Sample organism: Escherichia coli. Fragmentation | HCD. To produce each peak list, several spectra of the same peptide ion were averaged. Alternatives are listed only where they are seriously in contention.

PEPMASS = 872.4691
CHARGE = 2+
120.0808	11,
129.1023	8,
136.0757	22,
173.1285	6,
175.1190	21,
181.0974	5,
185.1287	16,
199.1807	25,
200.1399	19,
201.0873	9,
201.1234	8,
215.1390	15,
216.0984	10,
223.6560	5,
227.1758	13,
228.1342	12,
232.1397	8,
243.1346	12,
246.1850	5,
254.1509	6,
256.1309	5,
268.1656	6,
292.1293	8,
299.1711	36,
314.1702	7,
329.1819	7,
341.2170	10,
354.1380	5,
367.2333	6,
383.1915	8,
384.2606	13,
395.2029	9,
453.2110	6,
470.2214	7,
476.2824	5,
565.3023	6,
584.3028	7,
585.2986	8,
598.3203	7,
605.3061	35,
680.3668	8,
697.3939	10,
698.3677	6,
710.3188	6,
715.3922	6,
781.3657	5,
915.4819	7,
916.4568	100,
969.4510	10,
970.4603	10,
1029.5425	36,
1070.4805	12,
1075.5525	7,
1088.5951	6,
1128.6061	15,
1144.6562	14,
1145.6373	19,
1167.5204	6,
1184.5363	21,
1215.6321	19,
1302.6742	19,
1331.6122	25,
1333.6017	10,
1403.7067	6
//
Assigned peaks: 175.1190 y1, 199.1807 a2, 227.1758 b2, 329.1819 LNT internal, 341.2170 b3, 598.3203 b6-H2O, 605.3061 y5, 697.3939 b7-H2O, 698.3677 b7-NH3, 715.3922 b7, 916.4568 y8, 1029.5425 y9, 1128.6061 y10, 1215.6321 y11, 1302.6742 y12, 1403.7067 y13
Suggested sequence: ILNTSSVIPVDGLC[+58.0055]VR, confident, 99%
Modifications: carboxymethylation on C14 | Elemental formula: C75H130N20O25S | Cleavages seen: 9 of 15 | From protein: Aspartate-semialdehyde dehydrogenase (asd, P0A9Q9) | Location: 252-267 | Protein's organism: Escherichia coli | Order not fixed by the main ion series: P9-D11, G12-V15